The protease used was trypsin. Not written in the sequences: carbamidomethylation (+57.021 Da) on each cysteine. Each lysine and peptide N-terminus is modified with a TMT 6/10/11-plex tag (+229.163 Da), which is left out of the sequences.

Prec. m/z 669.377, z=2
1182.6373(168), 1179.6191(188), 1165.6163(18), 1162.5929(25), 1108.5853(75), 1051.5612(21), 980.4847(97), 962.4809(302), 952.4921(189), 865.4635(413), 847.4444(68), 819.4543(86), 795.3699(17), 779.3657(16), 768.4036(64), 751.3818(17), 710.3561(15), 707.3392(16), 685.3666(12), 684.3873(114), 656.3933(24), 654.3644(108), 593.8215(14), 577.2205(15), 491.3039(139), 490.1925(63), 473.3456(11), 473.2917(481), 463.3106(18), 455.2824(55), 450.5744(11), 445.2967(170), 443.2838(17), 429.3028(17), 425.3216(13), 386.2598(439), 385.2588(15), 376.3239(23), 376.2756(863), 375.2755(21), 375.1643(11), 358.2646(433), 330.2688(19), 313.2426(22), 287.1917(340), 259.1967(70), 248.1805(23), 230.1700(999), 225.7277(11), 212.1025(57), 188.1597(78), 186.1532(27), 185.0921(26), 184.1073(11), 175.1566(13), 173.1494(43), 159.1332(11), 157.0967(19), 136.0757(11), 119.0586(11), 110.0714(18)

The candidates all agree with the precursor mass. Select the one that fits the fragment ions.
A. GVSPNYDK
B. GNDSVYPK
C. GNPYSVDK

Select A (GVSPNYDK).

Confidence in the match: 0.99
Peak labels: [(376.2756, "y(1)"), (491.3039, "y(2)"), (654.3644, "y(3)"), (768.4036, "y(4)"), (865.4635, "y(5)"), (952.4921, "y(6)"), (1051.5612, "y(7)"), (287.1917, "b(1)"), (386.2598, "b(2)"), (473.2917, "b(3)"), (684.3873, "b(5)"), (847.4444, "b(6)"), (962.4809, "b(7)"), (751.3818, "y(4)-NH3"), (455.2824, "b(3)-H2O"), (259.1967, "a(1)"), (358.2646, "a(2)"), (445.2967, "a(3)"), (656.3933, "a(5)"), (819.4543, "a(6)"), (157.0967, "int SP-CO"), (184.1073, "int PN-CO"), (185.0921, "int SP"), (212.1025, "int PN"), (375.1643, "int PNY"), (490.1925, "int PNYD"), (136.0757, "imm Y"), (230.1700, "whole tag")]